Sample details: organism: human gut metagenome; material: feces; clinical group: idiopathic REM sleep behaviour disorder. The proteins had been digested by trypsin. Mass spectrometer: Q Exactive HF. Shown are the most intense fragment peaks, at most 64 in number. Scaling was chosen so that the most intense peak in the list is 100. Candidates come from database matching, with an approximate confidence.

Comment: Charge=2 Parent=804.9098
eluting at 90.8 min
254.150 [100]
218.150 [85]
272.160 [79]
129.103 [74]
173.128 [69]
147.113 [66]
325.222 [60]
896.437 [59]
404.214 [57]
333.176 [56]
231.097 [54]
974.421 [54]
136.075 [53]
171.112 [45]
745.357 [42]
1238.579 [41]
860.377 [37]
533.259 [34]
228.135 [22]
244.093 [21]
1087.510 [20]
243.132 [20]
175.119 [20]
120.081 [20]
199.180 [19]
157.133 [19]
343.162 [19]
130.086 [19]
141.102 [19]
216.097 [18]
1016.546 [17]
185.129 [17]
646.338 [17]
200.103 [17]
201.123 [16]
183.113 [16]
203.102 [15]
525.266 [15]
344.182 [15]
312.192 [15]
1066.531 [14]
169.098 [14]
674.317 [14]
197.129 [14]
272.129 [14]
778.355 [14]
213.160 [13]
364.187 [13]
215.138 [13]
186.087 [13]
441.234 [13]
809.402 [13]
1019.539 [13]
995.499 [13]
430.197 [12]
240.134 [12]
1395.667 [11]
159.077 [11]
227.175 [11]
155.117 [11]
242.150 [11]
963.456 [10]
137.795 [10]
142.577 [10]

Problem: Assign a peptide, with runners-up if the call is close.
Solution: IGTVGDAVSYIEAN[+0.9840]AK, probability 0.99

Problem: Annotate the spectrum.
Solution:
129.103: y1-18
130.086: y1-17
136.075: imm Y
147.113: y1
159.077: internal GT
171.112: b2
201.123: y2-17
215.138: internal IE-28
218.150: y2
243.132: internal IE
244.093: internal GDA
254.150: b3-18
272.160: b3
333.176: y3
343.162: internal VGDA
364.187: internal SYI
404.214: y4
525.266: b6-18
533.259: y5
646.338: y6
809.402: y7
896.437: y8
995.499: y9
1066.531: y10
1238.579: y12

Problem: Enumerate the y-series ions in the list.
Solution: y1, y2, y3, y4, y5, y6, y7, y8, y9, y10 and y12.

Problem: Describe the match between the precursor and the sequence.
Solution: A theoretical m/z of 804.9094 puts the error at +0.5 ppm.

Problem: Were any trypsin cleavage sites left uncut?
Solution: No, none.

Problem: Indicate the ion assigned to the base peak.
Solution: The ion b3-18 accounts for m/z 254.150: the first 3 residues (IGT), charge 1+ after loss of water.